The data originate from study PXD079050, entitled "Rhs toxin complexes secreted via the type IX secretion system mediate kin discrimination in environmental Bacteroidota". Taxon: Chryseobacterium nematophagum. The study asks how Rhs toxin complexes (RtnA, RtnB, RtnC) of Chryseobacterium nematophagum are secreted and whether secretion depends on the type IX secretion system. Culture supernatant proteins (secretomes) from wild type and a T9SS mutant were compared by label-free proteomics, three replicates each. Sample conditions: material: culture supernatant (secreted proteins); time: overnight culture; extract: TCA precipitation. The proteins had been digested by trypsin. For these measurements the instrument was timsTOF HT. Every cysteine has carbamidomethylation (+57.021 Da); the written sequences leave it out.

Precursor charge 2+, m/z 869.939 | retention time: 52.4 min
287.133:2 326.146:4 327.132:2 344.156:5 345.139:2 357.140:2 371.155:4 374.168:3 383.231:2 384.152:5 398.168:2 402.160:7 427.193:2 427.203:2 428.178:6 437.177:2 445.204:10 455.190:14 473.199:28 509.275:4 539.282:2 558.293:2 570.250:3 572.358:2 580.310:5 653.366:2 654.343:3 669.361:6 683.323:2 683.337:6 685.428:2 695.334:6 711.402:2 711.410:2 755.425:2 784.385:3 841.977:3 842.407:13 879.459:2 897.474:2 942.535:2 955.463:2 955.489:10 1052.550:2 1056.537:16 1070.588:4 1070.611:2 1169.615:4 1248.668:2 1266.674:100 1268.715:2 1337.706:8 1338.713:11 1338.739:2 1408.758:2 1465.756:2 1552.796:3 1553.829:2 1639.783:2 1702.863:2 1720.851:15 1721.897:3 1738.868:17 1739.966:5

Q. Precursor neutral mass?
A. M = (m/z − 1.00728) × 2 = 1737.863 Da.

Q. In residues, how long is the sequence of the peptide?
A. The peptide has 17 residues.

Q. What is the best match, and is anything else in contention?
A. {"GESGAAPITLFDATNFK": 0.99}

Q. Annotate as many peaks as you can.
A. 287.133 (internal ATN), 345.139 (internal ESGA), 374.168 (a5), 383.231 (internal APIT), 384.152 (b5-H2O), 402.160 (b5), 445.204 (a6), 455.190 (b6-H2O), 473.199 (b6), 509.275 (y4), 570.250 (b7), 580.310 (y5), 669.361 (y12^2+), 683.337 (b8), 695.334 (y6), 784.385 (b9), 842.407 (y7), 879.459 (b10-H2O), 897.474 (b10), 955.489 (y8), 1056.537 (y9), 1169.615 (y10), 1248.668 (y11-H2O), 1266.674 (y11), 1337.706 (y12), 1338.713 (y12 iso1), 1408.758 (y13), 1465.756 (y14), 1552.796 (y15), 1738.868 (precursor)

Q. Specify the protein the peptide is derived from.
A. 3-oxoacyl-[acyl-carrier-protein] synthase 2 (fabF, A0A3M7TJD1), residues 31 to 47.

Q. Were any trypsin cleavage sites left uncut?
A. None.

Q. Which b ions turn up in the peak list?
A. b5, b6, b7, b8, b9 and b10.

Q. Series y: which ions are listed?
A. y4, y5, y6, y7, y8, y9, y10, y11, y12, y13, y14 and y15.